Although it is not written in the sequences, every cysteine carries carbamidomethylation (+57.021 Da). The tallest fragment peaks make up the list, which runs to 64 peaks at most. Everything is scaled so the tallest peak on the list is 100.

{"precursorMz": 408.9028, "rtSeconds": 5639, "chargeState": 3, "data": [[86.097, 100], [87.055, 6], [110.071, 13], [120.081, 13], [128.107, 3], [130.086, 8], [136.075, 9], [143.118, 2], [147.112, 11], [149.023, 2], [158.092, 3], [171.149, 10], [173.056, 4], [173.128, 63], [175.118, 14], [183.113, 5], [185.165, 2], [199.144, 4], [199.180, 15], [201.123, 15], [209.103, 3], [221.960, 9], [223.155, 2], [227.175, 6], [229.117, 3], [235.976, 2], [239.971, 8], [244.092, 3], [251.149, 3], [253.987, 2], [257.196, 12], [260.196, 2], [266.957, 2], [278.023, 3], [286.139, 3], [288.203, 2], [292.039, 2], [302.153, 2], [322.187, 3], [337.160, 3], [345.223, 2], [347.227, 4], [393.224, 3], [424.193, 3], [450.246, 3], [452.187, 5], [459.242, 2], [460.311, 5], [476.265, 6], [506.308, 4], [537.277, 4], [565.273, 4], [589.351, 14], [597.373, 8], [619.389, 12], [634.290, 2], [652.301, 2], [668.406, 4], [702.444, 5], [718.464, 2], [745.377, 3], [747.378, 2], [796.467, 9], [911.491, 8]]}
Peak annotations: y1 +K (147.112), y2 +L (260.196), y3 +S (347.227), y4 +L (460.311), y5 +H (597.373), y6 +A (668.406), y8 +GA (796.467), y9 +D (911.491), b2 +SL (201.123), y1-NH3 (130.086), b2-H2O (183.113), b8-H2O (747.378), a2 (173.128), int. DG (173.056), int. LL-CO (199.180), int. AH (209.103), int. HL-CO (223.155), int. LL (227.175), int. LD (229.117), int. DGA (244.092), int. HL (251.149), int. LDG (286.139), int. AHL (322.187), int. GAAH (337.160), int. AAHL (393.224), L/I immonium (86.097), H immonium (110.071)
Candidate: SLLDGAAHLSLK [99%]
PTMs: none; Calculated monoisotopic mass: 1223.6874 Da; Backbone bonds with an ion: 9 of 11; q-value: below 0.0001; Organism: Schistosoma mansoni; Observed mass: 1223.687 Da; Order not fixed by the main ion series: S1-L2, G5-A6

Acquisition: Sampled organism(s): Schistosoma mansoni. Experimental condition: material: male head; time: adult, 45 days after mouse infection; sex: male. Digestion of the proteins employed trypsin.